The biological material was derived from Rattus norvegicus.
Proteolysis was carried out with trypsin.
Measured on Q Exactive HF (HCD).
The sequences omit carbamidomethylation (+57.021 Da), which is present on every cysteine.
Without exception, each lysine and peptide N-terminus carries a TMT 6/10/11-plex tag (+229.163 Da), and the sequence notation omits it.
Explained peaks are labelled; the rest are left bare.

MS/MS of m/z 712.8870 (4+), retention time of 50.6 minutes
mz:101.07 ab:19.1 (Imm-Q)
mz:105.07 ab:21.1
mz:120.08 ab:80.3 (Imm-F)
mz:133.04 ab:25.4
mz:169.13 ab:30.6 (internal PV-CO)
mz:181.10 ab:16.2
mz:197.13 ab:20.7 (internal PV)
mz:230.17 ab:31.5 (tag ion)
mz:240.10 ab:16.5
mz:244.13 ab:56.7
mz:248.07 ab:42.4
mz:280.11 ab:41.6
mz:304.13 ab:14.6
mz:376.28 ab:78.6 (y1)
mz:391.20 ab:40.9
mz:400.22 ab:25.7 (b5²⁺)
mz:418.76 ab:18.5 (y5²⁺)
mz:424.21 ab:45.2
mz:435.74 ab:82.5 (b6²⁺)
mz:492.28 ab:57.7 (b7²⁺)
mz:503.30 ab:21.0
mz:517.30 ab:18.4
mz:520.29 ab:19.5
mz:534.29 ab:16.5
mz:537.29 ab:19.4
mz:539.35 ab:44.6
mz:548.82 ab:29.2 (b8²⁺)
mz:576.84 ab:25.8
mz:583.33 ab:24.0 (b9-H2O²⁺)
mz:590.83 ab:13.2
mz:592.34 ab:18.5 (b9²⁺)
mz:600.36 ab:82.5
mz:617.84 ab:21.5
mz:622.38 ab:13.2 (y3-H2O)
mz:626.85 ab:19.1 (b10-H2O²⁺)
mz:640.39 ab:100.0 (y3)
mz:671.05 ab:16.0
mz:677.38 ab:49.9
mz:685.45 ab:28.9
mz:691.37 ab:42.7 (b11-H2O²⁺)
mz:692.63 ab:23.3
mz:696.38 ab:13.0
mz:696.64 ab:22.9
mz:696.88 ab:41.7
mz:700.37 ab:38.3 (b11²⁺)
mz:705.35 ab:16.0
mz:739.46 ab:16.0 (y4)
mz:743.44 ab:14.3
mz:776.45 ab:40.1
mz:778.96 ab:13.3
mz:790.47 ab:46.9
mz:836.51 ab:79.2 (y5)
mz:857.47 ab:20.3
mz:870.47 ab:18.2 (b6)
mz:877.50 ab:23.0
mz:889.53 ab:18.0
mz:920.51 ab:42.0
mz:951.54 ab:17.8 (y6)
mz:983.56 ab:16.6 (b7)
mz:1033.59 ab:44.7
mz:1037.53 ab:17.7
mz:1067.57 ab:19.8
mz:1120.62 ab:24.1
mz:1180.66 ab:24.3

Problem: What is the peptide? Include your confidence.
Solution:
1) GDHLFALLSSEIQQEDPVTYK [99%]

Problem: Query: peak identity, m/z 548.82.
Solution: m/z 548.82 corresponds to b8²⁺, i.e. the first 8 residues (GDHLFALL), charge 2+.

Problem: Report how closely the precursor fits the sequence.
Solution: Compared with the calculated m/z (712.8838), the error amounts to +4.5 ppm.

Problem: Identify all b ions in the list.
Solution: b5, b6, b7, b8, b9 and b11.